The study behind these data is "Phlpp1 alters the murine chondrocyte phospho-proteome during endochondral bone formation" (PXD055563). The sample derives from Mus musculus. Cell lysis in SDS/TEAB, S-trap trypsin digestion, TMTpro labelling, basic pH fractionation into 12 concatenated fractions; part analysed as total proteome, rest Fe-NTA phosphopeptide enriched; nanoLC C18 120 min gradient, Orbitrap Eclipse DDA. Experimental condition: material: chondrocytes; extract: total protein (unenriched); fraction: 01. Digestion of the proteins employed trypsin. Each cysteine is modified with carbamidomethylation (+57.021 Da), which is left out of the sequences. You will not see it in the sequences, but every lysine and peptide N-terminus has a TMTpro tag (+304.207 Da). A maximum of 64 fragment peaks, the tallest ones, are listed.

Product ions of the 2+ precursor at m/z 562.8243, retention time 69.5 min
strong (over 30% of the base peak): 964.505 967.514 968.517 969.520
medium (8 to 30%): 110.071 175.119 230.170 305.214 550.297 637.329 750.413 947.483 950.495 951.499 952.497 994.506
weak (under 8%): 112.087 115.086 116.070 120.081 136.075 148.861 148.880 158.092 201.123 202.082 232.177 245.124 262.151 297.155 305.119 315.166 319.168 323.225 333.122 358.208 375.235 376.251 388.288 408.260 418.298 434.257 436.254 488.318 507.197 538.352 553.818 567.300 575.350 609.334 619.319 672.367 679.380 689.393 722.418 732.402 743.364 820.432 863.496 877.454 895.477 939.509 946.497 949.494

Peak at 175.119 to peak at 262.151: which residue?
The difference is 87.032, which corresponds to serine (S), residue mass 87.032.

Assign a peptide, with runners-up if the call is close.
1. MNSLLSR 99%

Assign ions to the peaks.
175.119: y1
637.329: b3
750.413: b4
305.214: tag ion
550.297: b2
245.124: y2-17
158.092: y1-17
436.254: b1
722.418: a4
262.151: y2
315.166: internal NSL
619.319: b3-18
689.393: y6
863.496: b5
672.367: y6-17
575.350: y5
609.334: a3
553.818: precursor-18^2
375.235: y3
488.318: y4
358.208: y3-17
112.087: immonium R-17
732.402: b4-18
297.155: internal NSL-18
408.260: a1

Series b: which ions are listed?
b1, b2, b3, b4 and b5.

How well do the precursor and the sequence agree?
Theoretical m/z = 562.8245, thus error = -0.3 ppm.

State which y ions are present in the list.
y1, y2, y3, y4, y5 and y6.